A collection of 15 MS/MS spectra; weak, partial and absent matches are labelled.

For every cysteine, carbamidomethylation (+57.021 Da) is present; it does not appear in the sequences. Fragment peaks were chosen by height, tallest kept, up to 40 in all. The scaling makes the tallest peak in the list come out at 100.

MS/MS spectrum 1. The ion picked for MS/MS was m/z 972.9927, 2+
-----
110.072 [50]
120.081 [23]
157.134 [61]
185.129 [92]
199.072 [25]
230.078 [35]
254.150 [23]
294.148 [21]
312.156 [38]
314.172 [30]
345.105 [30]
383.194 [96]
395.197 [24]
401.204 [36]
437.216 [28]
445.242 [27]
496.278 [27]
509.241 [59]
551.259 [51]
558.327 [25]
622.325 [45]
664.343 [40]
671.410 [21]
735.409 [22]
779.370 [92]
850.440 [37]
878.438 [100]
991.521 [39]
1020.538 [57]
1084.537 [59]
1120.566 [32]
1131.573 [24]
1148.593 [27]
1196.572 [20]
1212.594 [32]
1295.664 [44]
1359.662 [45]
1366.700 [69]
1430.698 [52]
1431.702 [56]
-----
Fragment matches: b4-H2O 383.194, b2 185.129, y12-CH4SO 1366.700, a2 157.134, y4 509.241, y9 1084.537, y9-CH4SO 1020.538, y12 13C 1431.702, y12 1430.698, y5 622.325, y11 1359.662, y11-CH4SO 1295.664, y7 850.440, b4 401.204, y10 1212.594, b3 314.172, y4-CH4SO 445.242, y10-CH4SO 1148.593, b5-H2O 496.278, y5-CH4SO 558.327, y3 395.197, immonium F 120.081, y6 735.409, y2 294.148, y6-CH4SO 671.410
Proposed peptide: ALESIAFQSFDILNTM(ox)K isolated at M+1 (confident, 99%)
Formula: C87H138N20O28S
Residues the ladder does not order: A1-L2, S9-F10, M16-K17

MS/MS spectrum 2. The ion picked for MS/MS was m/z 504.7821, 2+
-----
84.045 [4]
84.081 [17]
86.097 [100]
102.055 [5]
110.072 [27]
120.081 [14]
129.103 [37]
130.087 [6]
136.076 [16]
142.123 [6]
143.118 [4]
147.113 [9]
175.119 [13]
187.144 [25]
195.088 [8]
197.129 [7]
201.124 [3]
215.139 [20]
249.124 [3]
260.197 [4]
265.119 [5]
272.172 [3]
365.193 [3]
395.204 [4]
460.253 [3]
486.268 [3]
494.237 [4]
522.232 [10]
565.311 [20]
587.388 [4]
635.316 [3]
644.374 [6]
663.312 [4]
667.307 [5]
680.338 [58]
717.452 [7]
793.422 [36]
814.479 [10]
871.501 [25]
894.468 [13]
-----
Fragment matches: immonium L/I 86.097, y6 680.338, y7 793.422, a2 187.144, y5 565.311, b2 215.139, immonium Y 136.076, y1 175.119, y8 894.468, b2-H2O 197.129, y6-NH3 663.312, y3 395.204
Proposed peptide: LTIN(deam)GIGYR isolated at M+1 (confident, 99%)
Formula: C45H74N12O14
Residues the ladder does not order: G5-I6, G7-Y8

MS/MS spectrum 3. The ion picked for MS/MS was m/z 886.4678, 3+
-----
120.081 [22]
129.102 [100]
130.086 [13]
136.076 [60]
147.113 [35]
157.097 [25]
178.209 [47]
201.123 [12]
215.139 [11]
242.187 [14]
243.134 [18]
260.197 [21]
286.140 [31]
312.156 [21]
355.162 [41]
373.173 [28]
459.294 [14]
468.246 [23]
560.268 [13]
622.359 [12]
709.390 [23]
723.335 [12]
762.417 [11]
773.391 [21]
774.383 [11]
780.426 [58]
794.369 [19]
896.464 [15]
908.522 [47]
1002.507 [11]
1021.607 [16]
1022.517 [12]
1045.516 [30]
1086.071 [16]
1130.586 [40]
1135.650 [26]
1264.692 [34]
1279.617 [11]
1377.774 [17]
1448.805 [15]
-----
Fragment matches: y1-H2O 129.102, immonium Y 136.076, y7 780.426, y8 908.522, y1 147.113, y11 1264.692, b9 1045.516, y10 1135.650, y6 709.390, y2 260.197, internal IE 243.134, y12 1377.774, y9 1021.607, y13 1448.805, y4 459.294, y2-H2O 242.187, y1-NH3 130.086, internal SI 201.123, y18++ 1022.517, y5 622.359, b11 1279.617, internal IE-CO 215.139, y7-H2O 762.417
Proposed peptide: (ac)-LESIKDSTEYAIENLKASYAQIK isolated at M+1 (confident, 99%)
Formula: C118H190N28O41
Residues the ladder does not order: L1-K5, D6-E9, A20-Q21

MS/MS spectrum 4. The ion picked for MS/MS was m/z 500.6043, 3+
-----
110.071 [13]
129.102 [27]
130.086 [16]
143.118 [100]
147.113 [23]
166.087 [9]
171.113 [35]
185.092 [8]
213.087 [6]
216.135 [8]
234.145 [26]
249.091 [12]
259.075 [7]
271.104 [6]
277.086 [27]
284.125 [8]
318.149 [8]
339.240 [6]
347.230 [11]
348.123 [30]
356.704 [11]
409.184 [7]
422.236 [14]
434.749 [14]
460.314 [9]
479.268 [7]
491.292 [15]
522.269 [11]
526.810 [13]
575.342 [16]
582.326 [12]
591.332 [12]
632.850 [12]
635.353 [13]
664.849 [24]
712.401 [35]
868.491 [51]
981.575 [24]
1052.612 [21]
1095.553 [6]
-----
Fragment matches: a2 143.118, y8 868.491, b2 171.113, y6 712.401, internal M(ox)EA 348.123, y1-H2O 129.102, internal M(ox)E 277.086, y2 234.145, y9 981.575, y12++ 664.849, y1 147.113, y10 1052.612, y5 575.342, y1-NH3 130.086, y9++ 491.292, y8++ 434.749, y10++ 526.810, immonium H 110.071, internal M(ox)E-CO 249.091, y11-H2O++ 582.326, y12-CH4SO++ 632.850, y11++ 591.332, y6++ 356.704, y3 347.230, y4 460.314, y2-H2O 216.135, b3 318.149, internal HDIL 479.268, internal M(ox)E-H2O 259.075, internal GVHD 409.184
Proposed peptide: AVM(ox)EALGVHDILSK isolated at M+1 (confident, 99%)
Formula: C65H111N17O21S
Residues the ladder does not order: A1-V2, G7-V8

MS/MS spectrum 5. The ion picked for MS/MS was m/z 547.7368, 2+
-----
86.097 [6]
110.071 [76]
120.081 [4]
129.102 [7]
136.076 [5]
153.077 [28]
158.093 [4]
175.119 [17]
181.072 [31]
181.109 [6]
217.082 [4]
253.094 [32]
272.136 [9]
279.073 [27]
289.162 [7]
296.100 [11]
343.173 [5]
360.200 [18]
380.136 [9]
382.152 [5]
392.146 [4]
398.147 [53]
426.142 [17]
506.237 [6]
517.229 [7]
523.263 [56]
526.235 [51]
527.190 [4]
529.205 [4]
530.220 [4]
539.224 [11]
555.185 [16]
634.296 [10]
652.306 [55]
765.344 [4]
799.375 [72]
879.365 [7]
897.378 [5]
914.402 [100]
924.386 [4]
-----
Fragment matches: y7 914.402, immonium H 110.071, y6 799.375, y4 523.263, y5 652.306, y3 360.200, y1 175.119, y5-H2O 634.296, y2-NH3 272.136, y2 289.162, y4-NH3 506.237, y3-NH3 343.173, y7-NH3 897.378, immonium Y 136.076, immonium F 120.081, internal DFE 392.146, y1-NH3 158.093
Proposed peptide: (ac)-HDFEYANR isolated at M+1 (confident, 99%)
Formula: C48H64N14O16
Residues the ladder does not order: none

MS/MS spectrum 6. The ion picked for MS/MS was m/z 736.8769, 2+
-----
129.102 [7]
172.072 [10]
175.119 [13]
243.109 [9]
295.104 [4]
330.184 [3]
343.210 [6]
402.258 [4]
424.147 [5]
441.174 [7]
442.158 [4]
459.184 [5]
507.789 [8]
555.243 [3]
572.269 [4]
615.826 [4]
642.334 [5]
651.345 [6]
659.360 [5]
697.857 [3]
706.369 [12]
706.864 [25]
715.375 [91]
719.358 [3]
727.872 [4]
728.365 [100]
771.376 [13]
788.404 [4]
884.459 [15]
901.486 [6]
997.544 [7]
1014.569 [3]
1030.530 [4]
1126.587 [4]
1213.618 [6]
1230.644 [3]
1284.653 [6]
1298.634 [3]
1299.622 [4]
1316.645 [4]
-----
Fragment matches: prec-NH3++ 728.365, y7-NH3 884.459, y6-NH3 771.376, y1 175.119, y8++ 507.789, y8-NH3 997.544, y10-NH3 1213.618, y11-NH3 1284.653, y7 901.486, y11++ 651.345, y5 659.360, y5-NH3 642.334, prec-H2O++ 727.872, y9-NH3 1126.587, y10++ 615.826, y6 788.404, y3 402.258, b11 13C 1299.622, y10 1230.644, y8 1014.569, b11 1298.634
Proposed peptide: (ac)-Q(deam)ASEIIEQEARR (probable, 85%)
Formula: C60H101N19O24
Residues the ladder does not order: S3-E4, Q8-E9, A10-R11

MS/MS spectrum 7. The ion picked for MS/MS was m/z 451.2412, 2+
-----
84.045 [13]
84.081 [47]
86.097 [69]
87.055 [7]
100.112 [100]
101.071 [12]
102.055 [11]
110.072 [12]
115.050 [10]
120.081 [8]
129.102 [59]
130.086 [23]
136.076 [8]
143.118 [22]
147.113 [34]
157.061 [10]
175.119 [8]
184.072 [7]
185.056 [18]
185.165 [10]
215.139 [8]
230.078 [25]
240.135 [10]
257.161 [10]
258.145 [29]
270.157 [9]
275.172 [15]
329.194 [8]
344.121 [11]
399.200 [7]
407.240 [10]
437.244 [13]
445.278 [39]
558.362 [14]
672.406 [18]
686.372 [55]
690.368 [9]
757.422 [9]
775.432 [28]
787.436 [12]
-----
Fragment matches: immonium L/I 86.097, y1-H2O 129.102, immonium K-NH3 84.081, y4 445.278, y1 147.113, y2-NH3 258.145, b2 230.078, y1-NH3 130.086, y6 672.406, y2 275.172, y5 558.362, immonium Q-NH3 84.045, y7 787.436, immonium Q 101.071, b3 344.121, y2-H2O 257.161, a1 87.055
Proposed peptide: NN(deam)NLGIQK (probable, 90%); alternatively N(deam)NNLGIQK (unlikely, 10%)
Formula: C37H64N12O14
Residues the ladder does not order: G5-I6

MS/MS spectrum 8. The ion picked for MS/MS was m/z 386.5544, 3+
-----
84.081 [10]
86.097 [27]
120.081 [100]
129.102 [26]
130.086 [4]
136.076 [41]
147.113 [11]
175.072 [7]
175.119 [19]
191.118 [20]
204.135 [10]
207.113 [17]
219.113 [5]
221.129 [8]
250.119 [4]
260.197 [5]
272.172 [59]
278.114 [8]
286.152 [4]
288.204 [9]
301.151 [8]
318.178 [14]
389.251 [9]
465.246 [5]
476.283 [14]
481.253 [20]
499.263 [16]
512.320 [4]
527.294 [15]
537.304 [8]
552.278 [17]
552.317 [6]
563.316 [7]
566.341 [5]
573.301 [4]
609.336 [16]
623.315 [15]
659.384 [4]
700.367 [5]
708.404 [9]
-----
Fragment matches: immonium L/I 86.097, b4 481.253, y1 175.119, y4 476.283, y2 288.204, y3 389.251, y5 563.316
Proposed peptide: (pyro)-ERVNISSTIR isolated at M+1 (confident, 99%)
Formula: C48H85N17O16
Residues the ladder does not order: E1-N4

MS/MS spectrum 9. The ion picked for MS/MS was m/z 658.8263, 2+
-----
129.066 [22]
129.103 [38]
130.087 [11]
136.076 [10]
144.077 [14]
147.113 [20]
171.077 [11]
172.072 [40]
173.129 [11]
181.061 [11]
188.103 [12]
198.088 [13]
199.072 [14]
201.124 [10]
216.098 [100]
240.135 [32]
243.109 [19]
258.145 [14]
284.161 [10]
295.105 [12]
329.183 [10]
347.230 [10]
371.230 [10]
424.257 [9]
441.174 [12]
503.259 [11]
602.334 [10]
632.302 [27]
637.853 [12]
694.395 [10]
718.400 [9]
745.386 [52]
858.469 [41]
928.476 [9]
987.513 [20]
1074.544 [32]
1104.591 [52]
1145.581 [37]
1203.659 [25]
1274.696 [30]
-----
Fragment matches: y6 745.386, y7 858.469, y10 1145.581, y9 1074.544, y5 632.302, y8 987.513, b1 171.077, y4 503.259
Proposed peptide: (ac)-QASEIIEQEAR isolated at M+1 (probable, 95%)
Formula: C54H90N16O22
Residues the ladder does not order: Q8-R11

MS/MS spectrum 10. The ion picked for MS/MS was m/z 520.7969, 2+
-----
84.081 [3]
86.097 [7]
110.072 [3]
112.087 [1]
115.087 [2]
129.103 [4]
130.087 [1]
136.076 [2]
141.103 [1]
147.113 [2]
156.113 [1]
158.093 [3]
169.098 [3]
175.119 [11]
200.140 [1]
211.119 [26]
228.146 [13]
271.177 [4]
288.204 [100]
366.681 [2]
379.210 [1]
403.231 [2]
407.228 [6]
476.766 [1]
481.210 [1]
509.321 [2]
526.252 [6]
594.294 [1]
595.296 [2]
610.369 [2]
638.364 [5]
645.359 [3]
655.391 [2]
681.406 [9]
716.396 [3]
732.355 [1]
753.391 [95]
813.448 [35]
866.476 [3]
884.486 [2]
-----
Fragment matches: no ion series assigned
Proposed peptide: unassigned

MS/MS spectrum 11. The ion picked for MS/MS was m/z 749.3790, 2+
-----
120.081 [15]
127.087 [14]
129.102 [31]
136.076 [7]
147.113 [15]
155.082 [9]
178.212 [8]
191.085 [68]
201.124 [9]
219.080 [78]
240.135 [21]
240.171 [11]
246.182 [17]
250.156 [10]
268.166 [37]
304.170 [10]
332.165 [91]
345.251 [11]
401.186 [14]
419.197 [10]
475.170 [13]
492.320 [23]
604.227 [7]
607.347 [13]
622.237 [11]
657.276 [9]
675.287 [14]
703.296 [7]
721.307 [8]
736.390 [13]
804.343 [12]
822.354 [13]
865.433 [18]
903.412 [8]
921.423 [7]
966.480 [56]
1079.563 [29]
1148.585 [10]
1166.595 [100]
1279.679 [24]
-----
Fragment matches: y10 1166.595, b3 332.165, b2 219.080, a2 191.085, y8 966.480, b3-CH4SO 268.166, y1-H2O 129.102, y9 1079.563, y11 1279.679, y4 492.320, y7 865.433, y2 246.182, y1 147.113, immonium F 120.081, b4-H2O 401.186, y5 607.347, y6 736.390, internal TEED 475.170, y3 345.251, a3 304.170, b4 419.197, y10-H2O 1148.585, internal IS 201.124, b2-CH4SO 155.082
Proposed peptide: M(ox)AISLTEEDFVVK (confident, 99%)
Formula: C66H108N14O23S
Residues the ladder does not order: M1-A2

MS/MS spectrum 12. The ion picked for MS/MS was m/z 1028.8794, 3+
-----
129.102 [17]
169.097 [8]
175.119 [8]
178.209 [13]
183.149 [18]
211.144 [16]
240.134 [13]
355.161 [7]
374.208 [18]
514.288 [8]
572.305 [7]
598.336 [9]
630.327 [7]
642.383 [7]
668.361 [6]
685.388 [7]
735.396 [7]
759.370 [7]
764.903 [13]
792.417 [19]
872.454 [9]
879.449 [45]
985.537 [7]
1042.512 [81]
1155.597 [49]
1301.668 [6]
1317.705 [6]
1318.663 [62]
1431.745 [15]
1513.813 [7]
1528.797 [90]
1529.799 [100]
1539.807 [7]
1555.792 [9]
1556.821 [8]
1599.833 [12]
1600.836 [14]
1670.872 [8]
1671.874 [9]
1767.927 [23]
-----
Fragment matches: no ion series assigned
Proposed peptide: unassigned

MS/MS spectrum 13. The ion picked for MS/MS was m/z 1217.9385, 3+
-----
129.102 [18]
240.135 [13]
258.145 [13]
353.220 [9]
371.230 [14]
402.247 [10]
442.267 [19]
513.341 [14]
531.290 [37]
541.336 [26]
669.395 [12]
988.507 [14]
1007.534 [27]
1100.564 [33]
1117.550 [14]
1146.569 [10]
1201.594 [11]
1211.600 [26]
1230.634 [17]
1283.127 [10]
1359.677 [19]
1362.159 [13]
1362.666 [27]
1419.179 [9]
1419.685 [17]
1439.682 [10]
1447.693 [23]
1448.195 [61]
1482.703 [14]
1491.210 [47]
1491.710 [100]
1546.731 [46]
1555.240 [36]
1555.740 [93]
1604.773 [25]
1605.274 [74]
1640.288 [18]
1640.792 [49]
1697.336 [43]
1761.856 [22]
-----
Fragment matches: no ion series assigned
Proposed peptide: unassigned

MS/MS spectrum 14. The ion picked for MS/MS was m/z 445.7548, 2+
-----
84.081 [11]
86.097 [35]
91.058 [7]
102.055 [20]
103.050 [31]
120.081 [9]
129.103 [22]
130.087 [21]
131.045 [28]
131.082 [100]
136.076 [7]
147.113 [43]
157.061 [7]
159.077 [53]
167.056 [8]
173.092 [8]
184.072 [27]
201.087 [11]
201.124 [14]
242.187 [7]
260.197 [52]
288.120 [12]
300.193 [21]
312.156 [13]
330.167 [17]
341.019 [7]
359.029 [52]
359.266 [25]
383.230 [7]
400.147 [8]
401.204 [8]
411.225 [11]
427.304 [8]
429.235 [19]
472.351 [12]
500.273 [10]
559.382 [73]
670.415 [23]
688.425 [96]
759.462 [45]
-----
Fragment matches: y6 688.425, y5 559.382, y2 260.197, y7 759.462, y1 147.113, immonium L/I 86.097, y3 359.266, y6-H2O 670.415, y1-H2O 129.103, y1-NH3 130.087, internal SLV 300.193, a1 102.055, internal ESLV 429.235, internal ESL 330.167, internal SL 201.124, internal ESL-H2O 312.156, internal AES 288.120, y4 472.351, b2 201.087, immonium K-NH3 84.081, a2 173.092, internal AESL 401.204, y2-H2O 242.187
Proposed peptide: (ac)-SAESLVIK isolated at M+2 (probable, 90%)
Formula: C39H69N9O14
Residues the ladder does not order: none

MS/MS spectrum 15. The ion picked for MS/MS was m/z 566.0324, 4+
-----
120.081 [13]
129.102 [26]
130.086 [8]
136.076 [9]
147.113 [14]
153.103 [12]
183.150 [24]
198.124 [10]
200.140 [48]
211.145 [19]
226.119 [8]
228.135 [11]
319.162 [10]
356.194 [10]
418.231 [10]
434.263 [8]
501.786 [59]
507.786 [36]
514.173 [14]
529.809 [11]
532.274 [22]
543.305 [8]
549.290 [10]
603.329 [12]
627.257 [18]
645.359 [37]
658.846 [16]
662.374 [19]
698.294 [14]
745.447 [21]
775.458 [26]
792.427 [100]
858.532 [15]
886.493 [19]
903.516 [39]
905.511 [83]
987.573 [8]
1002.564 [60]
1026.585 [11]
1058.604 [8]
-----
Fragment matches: no ion series assigned
Proposed peptide: unidentified

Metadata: Biological source: Borreliella burgdorferi.